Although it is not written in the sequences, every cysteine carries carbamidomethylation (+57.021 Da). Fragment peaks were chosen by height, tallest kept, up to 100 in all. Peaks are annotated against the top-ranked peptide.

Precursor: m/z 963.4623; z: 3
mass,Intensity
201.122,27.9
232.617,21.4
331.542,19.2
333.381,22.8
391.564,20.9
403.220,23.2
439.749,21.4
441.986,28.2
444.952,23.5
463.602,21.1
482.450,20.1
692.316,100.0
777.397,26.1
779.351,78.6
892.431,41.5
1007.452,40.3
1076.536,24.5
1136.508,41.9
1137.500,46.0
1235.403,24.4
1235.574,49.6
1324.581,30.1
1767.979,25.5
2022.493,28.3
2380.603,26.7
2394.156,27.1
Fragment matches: y5+ at 692.316 | y6+ +S at 779.351 | y7+ +L at 892.431 | y8+ +D at 1007.452 | y9+ +E at 1136.508 | y10+ +V at 1235.574 | internal LS at 201.122
Best hit: VVLQSGKDDYINASYVEDLSPYCPR
ID confidence: fairly high
PTMs: only the fixed ones
Formula: C127H194N32O43S
Theoretical neutral mass: 2887.3698 Da
Error: -1.6 ppm
Explained intensity: 44%
Protein's organism: Sparus aurata

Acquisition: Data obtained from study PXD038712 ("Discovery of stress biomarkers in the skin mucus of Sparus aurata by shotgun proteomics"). Biological source: Sparus aurata. Sample details: material: skin mucus; treatment: hypoxia. Protease: trypsin. The data come from Q Exactive.